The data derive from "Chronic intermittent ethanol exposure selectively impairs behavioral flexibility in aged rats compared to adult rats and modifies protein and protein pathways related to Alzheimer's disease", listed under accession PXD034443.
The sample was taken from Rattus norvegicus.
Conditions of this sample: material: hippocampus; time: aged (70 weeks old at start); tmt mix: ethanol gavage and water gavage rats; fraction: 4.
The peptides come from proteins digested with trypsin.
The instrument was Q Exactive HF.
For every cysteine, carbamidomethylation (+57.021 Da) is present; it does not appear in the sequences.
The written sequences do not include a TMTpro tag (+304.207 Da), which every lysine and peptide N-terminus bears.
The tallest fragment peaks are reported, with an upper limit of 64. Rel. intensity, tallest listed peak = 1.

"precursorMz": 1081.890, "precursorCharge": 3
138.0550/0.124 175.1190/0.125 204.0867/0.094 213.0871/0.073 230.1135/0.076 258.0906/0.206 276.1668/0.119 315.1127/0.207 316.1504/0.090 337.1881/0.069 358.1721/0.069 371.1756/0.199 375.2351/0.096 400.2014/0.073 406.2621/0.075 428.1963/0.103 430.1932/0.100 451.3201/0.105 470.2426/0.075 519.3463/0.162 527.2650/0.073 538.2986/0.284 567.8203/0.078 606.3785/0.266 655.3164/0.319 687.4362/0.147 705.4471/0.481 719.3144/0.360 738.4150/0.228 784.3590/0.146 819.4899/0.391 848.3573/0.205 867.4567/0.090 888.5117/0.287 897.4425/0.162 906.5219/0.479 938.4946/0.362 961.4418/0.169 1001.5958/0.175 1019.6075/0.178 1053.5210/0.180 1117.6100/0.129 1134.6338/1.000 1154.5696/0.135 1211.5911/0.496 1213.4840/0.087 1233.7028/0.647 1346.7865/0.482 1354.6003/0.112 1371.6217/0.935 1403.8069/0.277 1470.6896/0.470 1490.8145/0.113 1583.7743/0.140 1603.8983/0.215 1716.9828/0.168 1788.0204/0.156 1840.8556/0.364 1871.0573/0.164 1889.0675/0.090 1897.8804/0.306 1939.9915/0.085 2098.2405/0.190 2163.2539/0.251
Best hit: TLSVNSLDVLGPCLVCGTDAESIYVTR (very strong, 99%)
Source protein: Nucleoporin 43 (Nup43, A0ABK0LHU0)
Residues: 357-383
Taxon: Rattus norvegicus
Precursor neutral mass: 3242.648 Da
Residues whose order the peaks leave open: P12-C13, S22-I23
Interpreted peaks:
y1	175.1190
y2	276.1668
y3	375.2351
y4	538.2986
y6	738.4150
y7	867.4567
y8	938.4946
y9	1053.5210
y9++	527.2650
y10	1154.5696
y11	1211.5911
y12	1371.6217
y13	1470.6896
y14	1583.7743
y16	1840.8556
y17	1897.8804
b1	406.2621
b2	519.3463
b3	606.3785
b4	705.4471
b5	819.4899
b6	906.5219
b7	1019.6075
b8	1134.6338
b9	1233.7028
b10	1346.7865
b11	1403.8069
y12-NH3	1354.6003
b4-H2O	687.4362
b6-H2O	888.5117
b7-H2O	1001.5958
b8-NH3	1117.6100
int PC	258.0906
int GPC	315.1127
int SLD	316.1504
int PCL	371.1756
int LGPC	428.1963
int NSLD	430.1932
int PCLV	470.2426